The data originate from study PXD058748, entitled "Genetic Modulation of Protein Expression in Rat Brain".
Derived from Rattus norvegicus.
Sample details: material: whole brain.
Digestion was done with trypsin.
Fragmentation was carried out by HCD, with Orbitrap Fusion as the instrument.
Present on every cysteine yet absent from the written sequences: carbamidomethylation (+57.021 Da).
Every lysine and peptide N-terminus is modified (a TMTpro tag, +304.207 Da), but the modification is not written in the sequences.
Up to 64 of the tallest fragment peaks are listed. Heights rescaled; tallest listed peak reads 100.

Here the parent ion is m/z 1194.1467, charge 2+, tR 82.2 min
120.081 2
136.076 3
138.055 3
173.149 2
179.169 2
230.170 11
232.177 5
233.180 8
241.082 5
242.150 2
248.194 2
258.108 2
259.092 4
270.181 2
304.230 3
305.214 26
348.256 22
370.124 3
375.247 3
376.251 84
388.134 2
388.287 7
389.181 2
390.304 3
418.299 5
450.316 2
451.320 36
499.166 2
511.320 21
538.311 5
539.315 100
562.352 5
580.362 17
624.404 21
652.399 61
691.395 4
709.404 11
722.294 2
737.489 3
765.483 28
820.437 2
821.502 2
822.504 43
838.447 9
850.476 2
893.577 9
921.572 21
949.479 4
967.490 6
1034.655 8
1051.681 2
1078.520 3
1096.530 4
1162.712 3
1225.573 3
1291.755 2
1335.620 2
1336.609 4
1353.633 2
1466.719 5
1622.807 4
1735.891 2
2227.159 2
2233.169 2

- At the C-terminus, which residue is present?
  Residue: lysine (K).

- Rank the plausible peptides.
  #1 AYILGVLQEEEEEEK	very strong

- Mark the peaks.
  451.320: y1
580.362: y2
709.404: y3
838.447: y4
967.490: y5
1096.530: y6
1225.573: y7
1353.633: y8
1466.719: y9
1622.807: y11
1735.891: y12
376.251: b1
539.315: b2
652.399: b3
765.483: b4
822.504: b5
921.572: b6
1034.655: b7
1162.712: b8
1291.755: b9
562.352: y2-H2O
691.395: y3-H2O
820.437: y4-H2O
949.479: y5-H2O
1078.520: y6-H2O
1335.620: y8-H2O
1336.609: y8-NH3
348.256: a1
511.320: a2
624.404: a3
737.489: a4
893.577: a6
241.082: EE-H2O internal
242.150: LQ internal
258.108: QE internal
259.092: EE internal
270.181: LGV internal
370.124: EEE-H2O internal
388.134: EEE internal
136.076: Imm-Y
305.214: cleaved tag

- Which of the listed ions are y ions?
  y1, y2, y3, y4, y5, y6, y7, y8, y9, y11 and y12.

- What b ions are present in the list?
  b1, b2, b3, b4, b5, b6, b7, b8 and b9.